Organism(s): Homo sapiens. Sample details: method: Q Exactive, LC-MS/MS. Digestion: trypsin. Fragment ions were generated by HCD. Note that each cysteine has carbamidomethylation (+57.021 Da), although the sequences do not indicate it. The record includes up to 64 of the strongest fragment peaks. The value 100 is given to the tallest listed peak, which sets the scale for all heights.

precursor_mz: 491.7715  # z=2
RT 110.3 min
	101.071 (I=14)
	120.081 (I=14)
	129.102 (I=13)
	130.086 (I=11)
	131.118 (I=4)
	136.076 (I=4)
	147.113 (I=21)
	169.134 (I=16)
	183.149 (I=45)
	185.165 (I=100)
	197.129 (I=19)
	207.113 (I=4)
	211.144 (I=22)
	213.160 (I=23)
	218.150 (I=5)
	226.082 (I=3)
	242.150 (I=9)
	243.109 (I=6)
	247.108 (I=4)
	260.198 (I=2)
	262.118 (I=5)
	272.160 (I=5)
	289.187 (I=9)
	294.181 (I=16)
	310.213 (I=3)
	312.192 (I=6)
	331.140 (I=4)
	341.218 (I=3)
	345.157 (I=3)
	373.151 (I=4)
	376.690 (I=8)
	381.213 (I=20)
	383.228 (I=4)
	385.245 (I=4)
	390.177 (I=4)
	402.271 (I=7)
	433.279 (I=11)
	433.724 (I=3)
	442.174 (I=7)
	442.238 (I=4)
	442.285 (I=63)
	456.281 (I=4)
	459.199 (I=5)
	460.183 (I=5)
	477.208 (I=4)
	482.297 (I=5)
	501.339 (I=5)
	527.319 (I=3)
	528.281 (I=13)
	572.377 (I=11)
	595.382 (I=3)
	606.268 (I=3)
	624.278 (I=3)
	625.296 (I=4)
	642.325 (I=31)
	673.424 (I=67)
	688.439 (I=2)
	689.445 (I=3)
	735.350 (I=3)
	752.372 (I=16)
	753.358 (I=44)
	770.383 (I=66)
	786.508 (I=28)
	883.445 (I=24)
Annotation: 185.165 (a2); 770.383 (y6); 753.358 (y6-NH3); 642.325 (y5); 213.160 (b2); 147.113 (y1); 381.213 (y3); 752.372 (y6-H2O); 294.181 (y2); 120.081 (imm(F)); 101.071 (imm(Q)); 129.102 (y1-H2O); 528.281 (y4); 130.086 (y1-NH3); 242.150 (internal-LQ); 376.690 (y6-H2O²⁺); 243.109 (internal-QN); 262.118 (internal-NF); 390.177 (internal-QNF); 625.296 (y5-NH3); 442.238 (y7²⁺); 477.208 (internal-QNFS); 341.218 (b3); 433.724 (y7-NH3²⁺)
Peptide candidates:
- VLQNFSFK: 0.99
Formula: C47H71N11O12; Calculated mass: 981.5284 Da; Mass error: +0.1 ppm; Intensity explained: 51%; Precursor neutral mass: 981.528 Da